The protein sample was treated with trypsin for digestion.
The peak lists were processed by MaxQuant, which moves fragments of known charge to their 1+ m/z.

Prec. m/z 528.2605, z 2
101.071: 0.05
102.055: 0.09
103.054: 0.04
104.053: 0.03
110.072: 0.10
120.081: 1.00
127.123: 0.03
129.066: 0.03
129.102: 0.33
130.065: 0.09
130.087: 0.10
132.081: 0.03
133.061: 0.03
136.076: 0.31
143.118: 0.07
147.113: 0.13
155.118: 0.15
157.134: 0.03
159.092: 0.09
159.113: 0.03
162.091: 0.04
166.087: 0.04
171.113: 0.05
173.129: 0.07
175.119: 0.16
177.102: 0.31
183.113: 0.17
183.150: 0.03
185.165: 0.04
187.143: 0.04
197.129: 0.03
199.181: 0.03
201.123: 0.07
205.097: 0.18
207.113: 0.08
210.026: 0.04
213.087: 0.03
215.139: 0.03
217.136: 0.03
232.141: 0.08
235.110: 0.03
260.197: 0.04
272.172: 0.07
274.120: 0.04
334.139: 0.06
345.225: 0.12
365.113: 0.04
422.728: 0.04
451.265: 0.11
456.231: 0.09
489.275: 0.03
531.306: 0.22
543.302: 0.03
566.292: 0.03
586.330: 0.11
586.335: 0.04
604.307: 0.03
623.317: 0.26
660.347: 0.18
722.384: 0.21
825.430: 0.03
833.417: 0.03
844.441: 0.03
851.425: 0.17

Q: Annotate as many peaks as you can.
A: y1 +R = 175.119; y3 +YL = 451.265; y4 +D = 566.292; y5 +G = 623.317; y6 +V = 722.384; y7 +E = 851.425; b2 +GF = 205.097; b3 +E = 334.139; y7-H2O = 833.417; a2 = 177.102; immonium E = 102.055; immonium F = 120.081; immonium Y = 136.076

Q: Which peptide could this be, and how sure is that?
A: {"GFEVGDYLR": "confident"}

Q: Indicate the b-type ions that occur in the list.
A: b2 and b3.

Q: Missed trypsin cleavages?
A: None were missed.

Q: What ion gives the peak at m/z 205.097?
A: The signal at m/z 205.097 is annotated b2: the first 2 residues (GF), charge 1+.